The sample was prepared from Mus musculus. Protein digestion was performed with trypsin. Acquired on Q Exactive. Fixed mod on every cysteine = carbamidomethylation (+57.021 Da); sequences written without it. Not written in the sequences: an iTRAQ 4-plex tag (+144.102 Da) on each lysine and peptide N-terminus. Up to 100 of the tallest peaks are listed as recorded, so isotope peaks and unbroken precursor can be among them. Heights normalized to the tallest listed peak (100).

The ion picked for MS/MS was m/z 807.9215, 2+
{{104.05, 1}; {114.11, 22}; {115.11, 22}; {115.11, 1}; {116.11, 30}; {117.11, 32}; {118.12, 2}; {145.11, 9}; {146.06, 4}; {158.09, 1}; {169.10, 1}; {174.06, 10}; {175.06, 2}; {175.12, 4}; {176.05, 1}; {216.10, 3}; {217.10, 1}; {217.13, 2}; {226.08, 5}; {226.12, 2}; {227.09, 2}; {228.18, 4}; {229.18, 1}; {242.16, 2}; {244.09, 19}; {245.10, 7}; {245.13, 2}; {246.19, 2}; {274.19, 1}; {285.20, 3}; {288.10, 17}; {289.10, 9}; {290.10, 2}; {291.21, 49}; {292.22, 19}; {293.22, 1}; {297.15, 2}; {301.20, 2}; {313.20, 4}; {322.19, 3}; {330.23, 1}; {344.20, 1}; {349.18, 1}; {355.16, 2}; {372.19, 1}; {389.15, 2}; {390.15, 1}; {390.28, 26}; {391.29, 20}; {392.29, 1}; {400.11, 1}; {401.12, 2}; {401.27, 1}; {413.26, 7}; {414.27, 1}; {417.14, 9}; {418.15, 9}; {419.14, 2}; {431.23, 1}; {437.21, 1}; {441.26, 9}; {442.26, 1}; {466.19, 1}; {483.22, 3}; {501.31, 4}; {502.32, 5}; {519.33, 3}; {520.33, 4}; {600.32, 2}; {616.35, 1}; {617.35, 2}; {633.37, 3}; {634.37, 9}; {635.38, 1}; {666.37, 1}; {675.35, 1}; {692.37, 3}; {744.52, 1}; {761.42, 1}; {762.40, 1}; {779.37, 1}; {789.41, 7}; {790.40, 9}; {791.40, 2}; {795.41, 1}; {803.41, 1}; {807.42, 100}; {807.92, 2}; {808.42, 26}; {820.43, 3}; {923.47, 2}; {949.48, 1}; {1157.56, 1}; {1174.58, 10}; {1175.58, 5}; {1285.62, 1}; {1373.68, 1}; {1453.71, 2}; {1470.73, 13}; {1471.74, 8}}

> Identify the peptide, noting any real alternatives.
1. PAQPQEQPFVSSR - 99%

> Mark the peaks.
114.11: reporter; 115.11: reporter; 115.11: reporter; 116.11: reporter; 117.11: reporter; 118.12: reporter 13C; 145.11: intact tag; 158.09: y1-NH3; 175.12: y1; 242.16: b1; 285.20: a2; 313.20: b2; 349.18: y3; 413.26: a3; 414.27: a3 13C; 431.23: y4-NH3; 441.26: b3; 442.26: b3 13C; 666.37: b5; 675.35: y6-NH3; 692.37: y6; 795.41: b6; 803.41: y7-NH3; 807.92: parent++; 820.43: y7; 923.47: b7; 949.48: y8; 1157.56: y10-NH3; 1174.58: y10; 1175.58: y10 13C; 1285.62: y11-NH3; 1373.68: y12